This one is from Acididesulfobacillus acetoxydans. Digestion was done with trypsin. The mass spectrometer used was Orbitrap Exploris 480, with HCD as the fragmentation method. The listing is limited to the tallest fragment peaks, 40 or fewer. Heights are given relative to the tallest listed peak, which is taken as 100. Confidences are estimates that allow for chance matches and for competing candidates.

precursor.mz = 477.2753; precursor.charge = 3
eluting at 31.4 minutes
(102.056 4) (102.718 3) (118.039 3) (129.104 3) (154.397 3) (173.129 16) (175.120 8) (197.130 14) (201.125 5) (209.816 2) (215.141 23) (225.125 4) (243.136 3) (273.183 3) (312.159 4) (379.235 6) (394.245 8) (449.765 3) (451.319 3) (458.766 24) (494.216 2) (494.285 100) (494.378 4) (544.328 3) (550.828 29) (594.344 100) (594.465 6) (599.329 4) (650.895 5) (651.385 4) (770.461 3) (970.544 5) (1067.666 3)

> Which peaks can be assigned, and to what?
175.120 y1 | 273.183 y4 2+ | 394.245 y6 2+ | 458.766 y7 2+ | 494.285 y8 2+ | 550.828 y9 2+ | 594.344 y10 2+ | 243.136 b2 | 770.461 y6-NH3 | 449.765 y7-H2O 2+ | 970.544 y8-NH3 | 225.125 b2-H2O | 312.159 b3-H2O | 102.056 a1 | 215.141 a2 | 173.129 LS-CO internal | 201.125 LS internal

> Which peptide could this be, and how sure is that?
ELSLAELERLTR, 99%

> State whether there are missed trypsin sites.
Missed sites: 1, after R9.

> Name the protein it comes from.
Glutamate dehydrogenase (DEACI_1470, A0A8S0W862), residues 121 to 132.

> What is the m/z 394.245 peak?
At m/z 394.245: y6 2+, corresponding to the last 6 residues (LERLTR), charge 2+.